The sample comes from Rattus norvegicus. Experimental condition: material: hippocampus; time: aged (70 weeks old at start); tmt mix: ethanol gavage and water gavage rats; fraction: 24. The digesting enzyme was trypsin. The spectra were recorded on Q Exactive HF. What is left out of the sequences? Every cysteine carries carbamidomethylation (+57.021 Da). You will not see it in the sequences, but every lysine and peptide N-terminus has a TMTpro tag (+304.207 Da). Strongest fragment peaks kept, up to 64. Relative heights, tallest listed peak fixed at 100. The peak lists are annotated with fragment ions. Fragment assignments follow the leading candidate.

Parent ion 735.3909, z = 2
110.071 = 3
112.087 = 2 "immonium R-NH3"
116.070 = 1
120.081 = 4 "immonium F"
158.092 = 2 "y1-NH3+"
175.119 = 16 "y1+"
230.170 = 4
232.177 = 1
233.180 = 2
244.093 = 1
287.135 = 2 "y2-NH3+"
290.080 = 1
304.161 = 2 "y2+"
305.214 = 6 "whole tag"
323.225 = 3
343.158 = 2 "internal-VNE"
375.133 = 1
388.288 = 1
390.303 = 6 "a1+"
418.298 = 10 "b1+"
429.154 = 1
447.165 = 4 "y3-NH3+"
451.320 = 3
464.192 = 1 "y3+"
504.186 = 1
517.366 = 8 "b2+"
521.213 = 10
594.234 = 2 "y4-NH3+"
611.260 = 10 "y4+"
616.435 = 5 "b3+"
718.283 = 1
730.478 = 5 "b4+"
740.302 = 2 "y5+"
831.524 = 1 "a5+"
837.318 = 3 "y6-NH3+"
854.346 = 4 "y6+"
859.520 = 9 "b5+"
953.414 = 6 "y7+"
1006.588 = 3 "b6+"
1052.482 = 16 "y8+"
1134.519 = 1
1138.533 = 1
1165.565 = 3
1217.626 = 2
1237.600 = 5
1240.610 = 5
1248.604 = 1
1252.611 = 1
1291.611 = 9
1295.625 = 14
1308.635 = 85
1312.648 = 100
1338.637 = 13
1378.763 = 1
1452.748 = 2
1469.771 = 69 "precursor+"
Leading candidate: IVVNEFCER, 0.99
PTMs: only the fixed ones
Mass error: +0.2 ppm
Bonds covered: 8 of 8
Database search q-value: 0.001
Measured neutral mass: 1468.767 Da
Cleavage: one end was not made by the enzyme